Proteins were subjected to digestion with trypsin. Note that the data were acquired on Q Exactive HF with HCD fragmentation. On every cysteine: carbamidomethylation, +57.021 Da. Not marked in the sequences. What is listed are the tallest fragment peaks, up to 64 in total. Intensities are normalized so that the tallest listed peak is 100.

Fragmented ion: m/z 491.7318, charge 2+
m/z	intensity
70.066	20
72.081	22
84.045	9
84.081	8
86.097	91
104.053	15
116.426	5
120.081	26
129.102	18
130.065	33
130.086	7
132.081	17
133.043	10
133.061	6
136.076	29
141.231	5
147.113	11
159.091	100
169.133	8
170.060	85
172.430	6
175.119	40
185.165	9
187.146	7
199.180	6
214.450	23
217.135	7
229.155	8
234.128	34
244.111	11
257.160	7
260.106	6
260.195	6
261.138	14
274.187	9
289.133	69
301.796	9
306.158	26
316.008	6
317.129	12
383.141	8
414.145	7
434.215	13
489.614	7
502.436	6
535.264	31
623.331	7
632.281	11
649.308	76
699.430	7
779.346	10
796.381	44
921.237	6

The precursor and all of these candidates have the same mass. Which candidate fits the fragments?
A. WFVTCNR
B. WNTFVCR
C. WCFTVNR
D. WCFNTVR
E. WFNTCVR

The peptide is WFNTCVR (E). Looking at matched b and y ions, we get 3 for A, 3 for B, 2 for C, 3 for D and 6 for E.

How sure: 99%
What each peak is: 72.081 = imm V; 120.081 = imm F; 133.043 = imm C(cam); 159.091 = imm W; 175.119 = y1; 257.160 = y2-NH3; 274.187 = y2; 306.158 = a2; 434.215 = y3; 535.264 = y4; 632.281 = y5-NH3; 649.308 = y5; 779.346 = y6-NH3; 796.381 = y6